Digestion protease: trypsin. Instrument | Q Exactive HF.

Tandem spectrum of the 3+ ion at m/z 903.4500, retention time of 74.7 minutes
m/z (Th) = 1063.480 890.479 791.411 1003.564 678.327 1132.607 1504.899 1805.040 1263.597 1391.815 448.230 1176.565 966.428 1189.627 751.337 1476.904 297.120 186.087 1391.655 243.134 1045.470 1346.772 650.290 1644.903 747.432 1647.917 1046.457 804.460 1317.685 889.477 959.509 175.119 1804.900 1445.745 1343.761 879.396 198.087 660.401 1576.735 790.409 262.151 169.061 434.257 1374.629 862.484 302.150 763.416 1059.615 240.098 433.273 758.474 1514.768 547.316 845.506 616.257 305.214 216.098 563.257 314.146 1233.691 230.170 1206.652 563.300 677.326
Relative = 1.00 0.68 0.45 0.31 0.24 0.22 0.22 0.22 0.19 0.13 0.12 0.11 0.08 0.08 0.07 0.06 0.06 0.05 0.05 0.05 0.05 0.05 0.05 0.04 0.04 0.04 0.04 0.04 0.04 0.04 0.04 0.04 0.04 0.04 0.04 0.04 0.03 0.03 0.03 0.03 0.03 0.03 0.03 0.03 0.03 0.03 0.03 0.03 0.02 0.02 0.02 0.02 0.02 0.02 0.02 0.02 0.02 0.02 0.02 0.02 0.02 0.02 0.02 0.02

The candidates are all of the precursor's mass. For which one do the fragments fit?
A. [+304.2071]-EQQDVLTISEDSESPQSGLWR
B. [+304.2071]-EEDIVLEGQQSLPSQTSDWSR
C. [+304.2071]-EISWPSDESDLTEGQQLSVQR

Answer: B

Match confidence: 99%
Matched peaks:
1063.480	y9
890.479	b5
791.411	b4
1003.564	b6
678.327	b3
1132.607	b7
1263.597	y11
448.230	y3
1176.565	y10
966.428	y8
1189.627	b8
751.337	y6
186.087	int GQ
1391.655	y12
243.134	int LE
1045.470	y9-H2O
650.290	y5
1046.457	y9-NH3
1317.685	b9
175.119	y1
1445.745	b10
879.396	y7
198.087	int QS-H2O
1576.735	y14
262.151	y2
434.257	b1
1374.629	y12-NH3
862.484	a5
763.416	a4
1514.768	b11-H2O
616.257	int PSQTSD
305.214	cleaved tag
216.098	int QS
563.257	y4
314.146	int GQQ
563.300	b2